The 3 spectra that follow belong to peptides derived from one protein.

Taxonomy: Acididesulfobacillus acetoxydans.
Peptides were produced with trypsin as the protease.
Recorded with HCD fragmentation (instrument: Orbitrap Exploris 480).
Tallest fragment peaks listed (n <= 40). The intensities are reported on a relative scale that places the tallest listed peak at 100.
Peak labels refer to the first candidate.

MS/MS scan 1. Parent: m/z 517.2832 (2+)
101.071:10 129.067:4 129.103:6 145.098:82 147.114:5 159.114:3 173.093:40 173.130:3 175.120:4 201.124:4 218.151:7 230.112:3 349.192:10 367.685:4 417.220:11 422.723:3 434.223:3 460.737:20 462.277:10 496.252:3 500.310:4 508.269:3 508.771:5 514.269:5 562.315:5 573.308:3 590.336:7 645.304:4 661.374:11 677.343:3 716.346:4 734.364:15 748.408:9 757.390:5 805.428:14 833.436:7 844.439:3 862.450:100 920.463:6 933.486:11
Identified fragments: 173.130 a(2), 175.120 y(1), 201.124 b(2), 367.685 y(7)(2+), 417.220 y(8)(2+), 434.223 y(4), 460.737 y(9)(2+), 508.269 precursor-H2O(2+), 562.315 y(5), 677.343 y(6), 734.364 y(7), 833.436 y(8), 920.463 y(9)
Suggested sequence: ISVGDKMAGR
Match probability: 99%
Probable co-eluting peptide: TAGGSAQLMAK, 2+, precursor 517.77. Ions: 147.114 y(1), 173.093 b(2), 218.151 y(2), 230.112 b(3), 349.192 y(3), 462.277 y(4), 590.336 y(5), 661.374 y(6), 748.408 y(7), 805.428 y(8), 862.450 y(9), 933.486 y(10)

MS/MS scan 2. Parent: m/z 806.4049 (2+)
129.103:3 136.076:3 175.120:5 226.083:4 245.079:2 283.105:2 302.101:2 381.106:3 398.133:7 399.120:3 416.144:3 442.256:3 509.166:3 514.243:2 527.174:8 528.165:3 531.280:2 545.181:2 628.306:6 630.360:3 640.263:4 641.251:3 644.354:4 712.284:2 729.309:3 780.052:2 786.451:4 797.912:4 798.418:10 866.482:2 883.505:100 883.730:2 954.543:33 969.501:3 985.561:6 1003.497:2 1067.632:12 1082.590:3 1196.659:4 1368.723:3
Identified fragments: 175.120 y(1), 226.083 b(2)-H2O, 245.079 internal DE, 283.105 b(3)-H2O, 302.101 internal GDE, 398.133 b(4)-H2O, 399.120 b(4)-NH3, 416.144 b(4), 442.256 y(8)(2+), 527.174 b(5)-H2O, 528.165 b(5)-NH3, 545.181 b(5), 630.360 y(5), 640.263 b(6)-H2O, 641.251 b(6)-NH3, 712.284 b(7)-NH3, 729.309 b(7), 786.451 y(7), 866.482 y(8)-NH3, 883.505 y(8), 954.543 y(9), 1067.632 y(10), 1368.723 y(13)
Suggested sequence: ENGDELAPGVNELVR
Match probability: 99%
Probable co-eluting peptide: RVEAGDVLEIPAGMR, 2+, precursor 806.93. Ions: 628.306 b(6), 644.354 y(6), 969.501 b(9), 985.561 y(9), 1082.590 b(10)

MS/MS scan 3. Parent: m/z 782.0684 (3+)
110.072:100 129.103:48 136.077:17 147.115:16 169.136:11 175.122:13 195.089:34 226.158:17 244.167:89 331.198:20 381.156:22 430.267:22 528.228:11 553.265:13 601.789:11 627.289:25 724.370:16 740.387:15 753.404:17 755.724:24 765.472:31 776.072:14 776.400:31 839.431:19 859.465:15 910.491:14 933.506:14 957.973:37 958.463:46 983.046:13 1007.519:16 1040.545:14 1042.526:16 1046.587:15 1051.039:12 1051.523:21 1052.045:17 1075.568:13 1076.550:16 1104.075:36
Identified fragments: 110.072 imm(H), 129.103 y(1)-H2O, 136.077 imm(Y), 147.115 y(1), 195.089 b(2), 226.158 y(2)-H2O, 244.167 y(2), 331.198 y(3), 381.156 b(4), 430.267 y(4), 528.228 b(5), 627.289 b(6), 740.387 b(7), 753.404 b(14)(2+), 776.072 precursor-H2O(3+), 776.400 precursor-NH3(3+), 839.431 b(8), 859.465 y(15)(2+), 910.491 b(9), 957.973 b(17)(2+), 1007.519 b(10), 1042.526 b(19)-NH3(2+), 1051.039 b(19)(2+), 1075.568 y(19)(2+), 1104.075 y(20)(2+)
Suggested sequence: HGADFVLVAPNRIDYMDVSPK
Match probability: 99%

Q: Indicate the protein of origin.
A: DNA-directed RNA polymerase subunit beta (rpoB, A0A8S0VVU2).

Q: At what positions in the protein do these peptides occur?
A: HGADFVLVAPNRIDYMDVSPK (508-528), ENGDELAPGVNELVR (800-814), ISVGDKMAGR (823-832).

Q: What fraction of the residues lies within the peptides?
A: 46 of the 1121 residues, or 4%.